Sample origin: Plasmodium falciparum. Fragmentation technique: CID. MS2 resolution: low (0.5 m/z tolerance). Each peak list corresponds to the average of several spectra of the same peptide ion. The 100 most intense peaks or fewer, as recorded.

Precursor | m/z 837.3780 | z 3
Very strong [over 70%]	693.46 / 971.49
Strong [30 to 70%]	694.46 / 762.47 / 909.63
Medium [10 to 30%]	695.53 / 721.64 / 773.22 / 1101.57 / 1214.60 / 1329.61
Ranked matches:
- RTSSKNNNS[Phospho]IDLEYDPYTGQK | outside chance, 15%
- RTSS[Phospho]KNNNSIDLEYDPYTGQK | outside chance, 15%
- RTS[Phospho]SKNNNSIDLEYDPYTGQK | outside chance, 15%
- RT[Phospho]SSKNNNSIDLEYDPYTGQK | outside chance, 10%
These differ only in where the modification sits.
Peak annotations for the leading candidate:
- y6, 693.46
- y6 isotope, 694.46
- y12²⁺ or b13-H3PO4²⁺, 721.64
- b15²⁺, 909.63
- y8, 971.49